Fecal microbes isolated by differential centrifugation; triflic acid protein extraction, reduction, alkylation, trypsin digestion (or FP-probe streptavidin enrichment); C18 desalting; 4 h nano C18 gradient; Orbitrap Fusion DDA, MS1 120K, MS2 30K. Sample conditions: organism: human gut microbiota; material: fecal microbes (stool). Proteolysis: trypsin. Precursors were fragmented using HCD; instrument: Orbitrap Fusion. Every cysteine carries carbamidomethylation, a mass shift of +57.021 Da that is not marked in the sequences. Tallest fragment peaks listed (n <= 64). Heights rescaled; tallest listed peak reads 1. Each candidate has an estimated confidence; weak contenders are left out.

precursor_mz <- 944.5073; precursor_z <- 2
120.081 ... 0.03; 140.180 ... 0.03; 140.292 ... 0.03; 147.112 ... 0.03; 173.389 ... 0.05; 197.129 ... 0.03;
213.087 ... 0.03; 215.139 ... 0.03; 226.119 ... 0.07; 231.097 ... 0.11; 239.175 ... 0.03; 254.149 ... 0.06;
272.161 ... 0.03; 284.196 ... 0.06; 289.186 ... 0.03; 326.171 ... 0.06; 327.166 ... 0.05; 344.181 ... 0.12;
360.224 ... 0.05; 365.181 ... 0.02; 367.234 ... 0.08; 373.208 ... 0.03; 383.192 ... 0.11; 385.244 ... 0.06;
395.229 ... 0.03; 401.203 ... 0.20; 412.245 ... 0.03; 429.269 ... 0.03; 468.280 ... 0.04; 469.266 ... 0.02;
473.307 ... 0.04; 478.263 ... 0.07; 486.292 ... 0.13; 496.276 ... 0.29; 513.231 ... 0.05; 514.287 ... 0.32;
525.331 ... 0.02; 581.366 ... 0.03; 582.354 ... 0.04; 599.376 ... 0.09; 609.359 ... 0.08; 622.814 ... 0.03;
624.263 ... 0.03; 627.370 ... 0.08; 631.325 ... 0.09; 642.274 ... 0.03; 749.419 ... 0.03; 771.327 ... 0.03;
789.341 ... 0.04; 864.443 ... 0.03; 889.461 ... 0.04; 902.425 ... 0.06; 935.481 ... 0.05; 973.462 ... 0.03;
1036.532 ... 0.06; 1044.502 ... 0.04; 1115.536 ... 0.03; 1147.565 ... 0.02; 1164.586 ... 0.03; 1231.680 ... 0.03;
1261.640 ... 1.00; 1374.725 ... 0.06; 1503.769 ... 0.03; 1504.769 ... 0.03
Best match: LGITEIPQTADEFIAAAK - 0.99
Modifications: none; Molecular formula: C85H138N20O28; Mass error: +0.6 ppm; Intensity explained: 78%; Bond coverage: 13 of 17; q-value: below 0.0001
Interpreted peaks: 147.112 is y1 +K, 289.186 is y3 +AA, 360.224 is y4 +A, 473.307 is y5 +I, 749.419 is y7 +EF, 864.443 is y8 +D, 935.481 is y9 +A, 1036.532 is y10 +T, 1164.586 is y11 +Q, 1261.640 is y12 +P, 631.325 is y12++, 1374.725 is y13 +I, 1503.769 is y14 +E, 284.196 is b3 +LGI, 385.244 is b4 +T, 514.287 is b5 +E, 627.370 is b6 +I, 272.161 is y3-NH3, 1147.565 is y11-NH3, 622.814 is y12-NH3++, 367.234 is b4-H2O, 496.276 is b5-H2O, 609.359 is b6-H2O, 486.292 is a5, 599.376 is a6, 197.129 is int. IT-H2O, 213.087 is int. TE-H2O, 215.139 is int. IT, 226.119 is int. PQ, 231.097 is int. TE, 326.171 is int. ITE-H2O, 327.166 is int. PQT, 344.181 is int. ITE, 401.203 is int. GITE, 513.231 is int. PQTAD, 642.274 is int. PQTADE, 120.081 is imm F, 1504.769 is y14 13C